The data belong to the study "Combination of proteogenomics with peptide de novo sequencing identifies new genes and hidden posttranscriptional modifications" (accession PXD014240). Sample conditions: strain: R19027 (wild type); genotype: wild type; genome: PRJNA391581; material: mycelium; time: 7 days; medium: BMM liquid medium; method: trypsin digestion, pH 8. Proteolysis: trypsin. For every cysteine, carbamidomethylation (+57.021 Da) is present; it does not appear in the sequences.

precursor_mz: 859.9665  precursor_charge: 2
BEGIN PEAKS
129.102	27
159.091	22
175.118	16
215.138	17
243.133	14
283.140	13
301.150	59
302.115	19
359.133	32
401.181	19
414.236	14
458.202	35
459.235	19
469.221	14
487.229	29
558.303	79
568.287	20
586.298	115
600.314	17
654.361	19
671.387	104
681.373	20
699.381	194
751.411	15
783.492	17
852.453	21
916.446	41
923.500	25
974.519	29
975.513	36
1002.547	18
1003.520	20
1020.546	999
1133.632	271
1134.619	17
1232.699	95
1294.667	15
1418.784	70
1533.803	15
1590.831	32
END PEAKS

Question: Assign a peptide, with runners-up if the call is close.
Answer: KGDWVIPATTGFGTLR (very high, 99%)

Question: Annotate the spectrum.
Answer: [(1020.546, "y10"), (1133.632, "y11"), (699.381, "b6"), (586.298, "b5"), (671.387, "a6"), (1232.699, "y12"), (558.303, "a5"), (1418.784, "y13"), (301.150, "b3"), (458.202, "int. GDWV"), (359.133, "int. GDW"), (1590.831, "y15"), (487.229, "b4"), (923.500, "y9"), (159.091, "immonium W"), (852.453, "y8"), (568.287, "b5-18"), (1003.520, "y10-17"), (681.373, "b6-18"), (459.235, "a4"), (302.115, "int. DW"), (401.181, "int. DWV"), (215.138, "int. TL"), (175.118, "y1"), (1533.803, "y14"), (751.411, "y7"), (469.221, "b4-18"), (283.140, "b3-18")]